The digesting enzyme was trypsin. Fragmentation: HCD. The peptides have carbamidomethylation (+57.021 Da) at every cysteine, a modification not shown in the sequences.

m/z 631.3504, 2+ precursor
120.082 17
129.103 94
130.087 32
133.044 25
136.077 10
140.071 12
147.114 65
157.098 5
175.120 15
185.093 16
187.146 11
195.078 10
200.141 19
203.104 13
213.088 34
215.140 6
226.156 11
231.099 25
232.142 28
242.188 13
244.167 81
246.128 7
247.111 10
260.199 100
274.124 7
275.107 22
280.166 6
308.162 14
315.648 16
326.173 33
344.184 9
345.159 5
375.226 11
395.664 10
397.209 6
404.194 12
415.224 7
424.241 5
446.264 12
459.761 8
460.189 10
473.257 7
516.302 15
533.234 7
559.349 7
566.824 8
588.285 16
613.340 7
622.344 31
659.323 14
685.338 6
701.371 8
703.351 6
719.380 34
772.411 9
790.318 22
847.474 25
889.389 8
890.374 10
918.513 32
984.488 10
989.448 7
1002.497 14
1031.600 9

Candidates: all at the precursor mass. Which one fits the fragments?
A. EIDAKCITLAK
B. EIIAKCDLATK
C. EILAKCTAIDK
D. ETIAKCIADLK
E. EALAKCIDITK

ETIAKCIADLK, listed as D.

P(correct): 0.99
What each peak is:
y2 260.20
y1-H2O 129.10
y1 147.11
y6 719.38
b2-H2O 213.09
b3-H2O 326.17
y1-NH3 130.09
y8 918.51
precursor-H2O(2+) 622.34
y7 847.47
imm. C(cam) 133.04
b2 231.10
AK internal 200.14
y9(2+) 516.30
b9 1002.50
a2 203.10
y2-H2O 242.19
y4 446.26
y3 375.23
TI-CO internal 187.15
b9-H2O 984.49
CIAD internal 460.19
b3 344.18
y9 1031.60
y8(2+) 459.76
y6-H2O 701.37
y10(2+) 566.82
CI internal 274.12
CI-CO internal 246.13
y5 559.35
b4 415.22
IAKC internal 473.26
b6 703.35
TI internal 215.14
b4-H2O 397.21
b6-H2O 685.34
CIA internal 345.16
y7(2+) 424.24